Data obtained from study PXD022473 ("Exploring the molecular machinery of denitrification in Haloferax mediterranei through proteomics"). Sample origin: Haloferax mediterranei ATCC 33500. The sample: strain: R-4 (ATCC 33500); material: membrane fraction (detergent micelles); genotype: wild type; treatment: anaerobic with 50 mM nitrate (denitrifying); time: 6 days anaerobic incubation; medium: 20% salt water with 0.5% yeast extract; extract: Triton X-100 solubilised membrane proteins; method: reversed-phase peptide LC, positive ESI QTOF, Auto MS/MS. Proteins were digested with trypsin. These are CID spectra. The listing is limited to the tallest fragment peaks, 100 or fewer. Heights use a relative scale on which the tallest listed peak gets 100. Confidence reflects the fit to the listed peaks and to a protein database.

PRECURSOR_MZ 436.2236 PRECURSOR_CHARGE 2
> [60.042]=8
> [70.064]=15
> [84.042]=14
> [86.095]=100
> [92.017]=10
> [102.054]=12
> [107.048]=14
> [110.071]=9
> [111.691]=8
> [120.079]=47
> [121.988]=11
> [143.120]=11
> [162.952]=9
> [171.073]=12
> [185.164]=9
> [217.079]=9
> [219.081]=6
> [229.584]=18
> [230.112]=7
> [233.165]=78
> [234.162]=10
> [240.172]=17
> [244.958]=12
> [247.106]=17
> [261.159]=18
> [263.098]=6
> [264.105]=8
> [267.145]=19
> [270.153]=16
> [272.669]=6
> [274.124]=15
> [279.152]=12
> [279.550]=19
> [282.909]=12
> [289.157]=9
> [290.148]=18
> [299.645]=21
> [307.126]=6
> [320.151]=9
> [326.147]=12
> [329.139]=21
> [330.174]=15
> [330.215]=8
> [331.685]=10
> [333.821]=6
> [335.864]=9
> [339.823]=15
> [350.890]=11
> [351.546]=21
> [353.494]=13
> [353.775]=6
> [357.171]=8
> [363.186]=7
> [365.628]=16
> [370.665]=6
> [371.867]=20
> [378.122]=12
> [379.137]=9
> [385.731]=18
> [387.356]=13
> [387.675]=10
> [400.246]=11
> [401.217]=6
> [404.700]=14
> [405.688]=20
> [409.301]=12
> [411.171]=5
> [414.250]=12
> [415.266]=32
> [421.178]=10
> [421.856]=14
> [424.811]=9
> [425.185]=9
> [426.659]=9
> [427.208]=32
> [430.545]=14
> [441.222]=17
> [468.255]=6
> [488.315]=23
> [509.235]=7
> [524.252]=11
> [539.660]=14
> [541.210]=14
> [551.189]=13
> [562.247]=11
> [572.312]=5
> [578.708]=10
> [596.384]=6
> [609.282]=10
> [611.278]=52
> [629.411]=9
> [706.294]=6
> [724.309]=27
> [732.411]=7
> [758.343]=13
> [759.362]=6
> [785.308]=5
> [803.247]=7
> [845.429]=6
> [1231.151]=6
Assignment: LFSEYGR [80%]; something else [20%]
Fragment ions:
imm. L/I: 86.095
imm. E: 102.054
imm. F: 120.079
a2: 233.165
b2: 261.159
y6-H2O²⁺: 370.665
p-H2O²⁺: 427.208
y4: 524.252
y5: 611.278
y6: 758.343